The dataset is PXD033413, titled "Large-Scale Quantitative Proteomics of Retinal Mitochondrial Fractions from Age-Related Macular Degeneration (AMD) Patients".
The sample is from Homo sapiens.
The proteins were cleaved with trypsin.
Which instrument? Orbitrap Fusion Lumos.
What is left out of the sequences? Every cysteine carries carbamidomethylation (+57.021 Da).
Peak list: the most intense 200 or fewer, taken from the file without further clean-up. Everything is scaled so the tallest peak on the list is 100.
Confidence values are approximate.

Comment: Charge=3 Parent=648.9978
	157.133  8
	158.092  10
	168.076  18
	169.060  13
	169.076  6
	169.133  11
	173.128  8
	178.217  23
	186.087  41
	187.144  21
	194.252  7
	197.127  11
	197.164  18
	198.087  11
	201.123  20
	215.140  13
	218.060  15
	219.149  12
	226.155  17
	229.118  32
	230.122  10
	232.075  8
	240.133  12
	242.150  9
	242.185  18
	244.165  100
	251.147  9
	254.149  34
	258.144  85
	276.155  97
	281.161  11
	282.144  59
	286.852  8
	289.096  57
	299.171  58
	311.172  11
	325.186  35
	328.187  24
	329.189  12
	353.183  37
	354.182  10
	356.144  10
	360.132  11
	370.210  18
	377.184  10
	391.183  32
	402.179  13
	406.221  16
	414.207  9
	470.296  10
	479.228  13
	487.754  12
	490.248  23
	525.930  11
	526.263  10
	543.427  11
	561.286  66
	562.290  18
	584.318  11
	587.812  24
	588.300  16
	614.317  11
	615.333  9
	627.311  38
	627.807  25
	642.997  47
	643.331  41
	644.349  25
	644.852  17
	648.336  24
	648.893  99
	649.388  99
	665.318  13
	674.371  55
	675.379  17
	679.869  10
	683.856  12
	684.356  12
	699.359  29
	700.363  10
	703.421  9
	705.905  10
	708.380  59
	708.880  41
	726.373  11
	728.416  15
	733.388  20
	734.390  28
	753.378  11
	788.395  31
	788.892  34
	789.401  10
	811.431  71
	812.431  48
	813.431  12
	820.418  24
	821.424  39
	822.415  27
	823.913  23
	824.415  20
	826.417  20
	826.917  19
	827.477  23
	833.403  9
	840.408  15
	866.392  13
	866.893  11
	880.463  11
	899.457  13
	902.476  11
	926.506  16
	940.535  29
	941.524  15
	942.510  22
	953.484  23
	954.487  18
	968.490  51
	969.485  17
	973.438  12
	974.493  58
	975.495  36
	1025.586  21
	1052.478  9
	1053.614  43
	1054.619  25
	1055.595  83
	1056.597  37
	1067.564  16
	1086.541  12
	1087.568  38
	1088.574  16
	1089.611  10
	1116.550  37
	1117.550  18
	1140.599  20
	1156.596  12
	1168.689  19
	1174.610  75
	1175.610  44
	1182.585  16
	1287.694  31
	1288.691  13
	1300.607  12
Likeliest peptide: QGLACGALSLYHIAVDEK [confident, 99%]
Chemical formula: C85H137N23O27S | Mass error: -3.0 ppm | Matched intensity: 54% | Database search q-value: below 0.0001 | Protein: WD repeat-containing protein 81 (WDR81, Q562E7) | Protein positions: 277-294 | Taxon: Homo sapiens | Precursor neutral mass: 1943.972 Da
Explained peaks: 158.092 -> a2, 168.076 -> b2-H2O, 169.060 -> b2-NH3, 173.128 -> internal-LS-CO, 186.087 -> b2, 201.123 -> internal-LS, 218.060 -> internal-CG, 232.075 -> internal-AC, 242.150 -> internal-GLA, 258.144 -> y2-H2O, 276.155 -> y2, 281.161 -> b3-H2O, 282.144 -> b3-NH3, 289.096 -> internal-ACG, 299.171 -> b3, 353.183 -> b4-NH3, 360.132 -> internal-ACGA, 370.210 -> b4, 391.183 -> y3, 402.179 -> internal-GLAC, 406.221 -> y7++, 487.754 -> y8++, 490.248 -> y4, 561.286 -> y5, 562.290 -> y5 isotope, 587.812 -> y10++, 627.311 -> b12-H2O++, 627.807 -> b12-H2O++ isotope, 642.997 -> precursor-H2O+++, 643.331 -> precursor-H2O+++ isotope, 644.349 -> y11++, 644.852 -> y11++ isotope, 674.371 -> y6, 675.379 -> y6 isotope, 679.869 -> y12++, 683.856 -> b13-H2O++, 684.356 -> b13-H2O++ isotope, 708.380 -> y13++, 708.880 -> y13++ isotope, 753.378 -> b8-H2O, 788.395 -> y14++, 788.892 -> y14++ isotope, 789.401 -> y14++ 2nd isotope, 811.431 -> y7, 812.431 -> y7 isotope, 813.431 -> y7 2nd isotope, 823.913 -> y15++, 824.415 -> y15++ isotope, 826.417 -> b16-H2O++, 826.917 -> b16-H2O++ isotope, 840.408 -> b9-H2O, 880.463 -> y16++, 953.484 -> b10-H2O, 954.487 -> b10-H2O isotope, 974.493 -> y8, 975.495 -> y8 isotope, 1087.568 -> y9, 1088.574 -> y9 isotope, 1116.550 -> b11-H2O, 1117.550 -> b11-H2O isotope, 1156.596 -> y10-H2O, 1174.610 -> y10, 1175.610 -> y10 isotope, 1287.694 -> y11, 1288.691 -> y11 isotope